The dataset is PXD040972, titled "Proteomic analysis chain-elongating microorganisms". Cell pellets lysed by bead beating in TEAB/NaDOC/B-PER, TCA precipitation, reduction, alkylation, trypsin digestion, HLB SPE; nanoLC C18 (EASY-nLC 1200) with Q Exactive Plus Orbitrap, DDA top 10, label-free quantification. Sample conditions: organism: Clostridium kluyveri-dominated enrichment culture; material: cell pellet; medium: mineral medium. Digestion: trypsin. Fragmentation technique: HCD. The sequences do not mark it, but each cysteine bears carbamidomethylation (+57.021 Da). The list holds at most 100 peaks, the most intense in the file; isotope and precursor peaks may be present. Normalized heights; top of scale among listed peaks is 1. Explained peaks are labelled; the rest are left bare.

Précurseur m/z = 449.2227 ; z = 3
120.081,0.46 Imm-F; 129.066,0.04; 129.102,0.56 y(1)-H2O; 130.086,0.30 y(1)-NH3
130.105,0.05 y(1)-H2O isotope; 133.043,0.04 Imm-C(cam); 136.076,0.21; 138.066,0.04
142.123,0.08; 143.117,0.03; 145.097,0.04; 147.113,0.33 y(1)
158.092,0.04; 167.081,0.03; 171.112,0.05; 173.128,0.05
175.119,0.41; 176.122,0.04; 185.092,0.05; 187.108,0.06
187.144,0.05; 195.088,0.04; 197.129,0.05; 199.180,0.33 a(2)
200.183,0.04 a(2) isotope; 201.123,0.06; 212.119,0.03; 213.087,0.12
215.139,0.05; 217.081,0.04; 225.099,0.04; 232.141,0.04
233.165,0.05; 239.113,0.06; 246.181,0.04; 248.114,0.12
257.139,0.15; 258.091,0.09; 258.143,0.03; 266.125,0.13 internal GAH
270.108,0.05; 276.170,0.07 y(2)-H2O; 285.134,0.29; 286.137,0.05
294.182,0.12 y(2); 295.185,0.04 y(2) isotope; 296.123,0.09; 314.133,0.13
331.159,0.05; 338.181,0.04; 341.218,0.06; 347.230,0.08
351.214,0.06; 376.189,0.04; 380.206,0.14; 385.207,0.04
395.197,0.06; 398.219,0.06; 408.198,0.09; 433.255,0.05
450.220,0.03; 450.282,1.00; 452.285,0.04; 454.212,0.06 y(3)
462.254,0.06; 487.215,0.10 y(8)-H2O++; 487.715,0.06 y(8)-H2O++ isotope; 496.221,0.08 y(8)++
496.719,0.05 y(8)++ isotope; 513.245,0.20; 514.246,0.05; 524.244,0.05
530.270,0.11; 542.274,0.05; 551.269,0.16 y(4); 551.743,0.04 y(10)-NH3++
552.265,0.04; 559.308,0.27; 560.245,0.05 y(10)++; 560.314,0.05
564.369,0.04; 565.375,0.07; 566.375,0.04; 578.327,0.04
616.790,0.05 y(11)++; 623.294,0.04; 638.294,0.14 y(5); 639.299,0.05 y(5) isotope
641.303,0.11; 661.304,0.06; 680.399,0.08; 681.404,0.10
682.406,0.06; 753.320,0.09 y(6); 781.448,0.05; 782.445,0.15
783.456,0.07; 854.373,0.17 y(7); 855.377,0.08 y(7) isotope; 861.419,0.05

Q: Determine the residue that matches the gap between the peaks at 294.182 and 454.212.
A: Subtraction gives 160.030, which matches the residue mass of cysteine (C) with carbamidomethylation (160.031).

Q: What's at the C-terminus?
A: Lysine, written K.

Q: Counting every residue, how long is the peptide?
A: 12 residues.

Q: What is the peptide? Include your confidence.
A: IIGAHTDSPCFK
Chance of being right: 99%
Could also be: n/a

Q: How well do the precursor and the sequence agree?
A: Taking 449.2238 as the calculated m/z, the error equals -2.5 ppm.

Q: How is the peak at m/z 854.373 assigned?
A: For m/z 854.373, the assignment is y(7): the last 7 residues (TDSPCFK), charge 1+.

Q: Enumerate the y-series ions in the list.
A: y1, y2, y3, y4, y5, y6, y7, y8, y10 and y11.

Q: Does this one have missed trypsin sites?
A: None.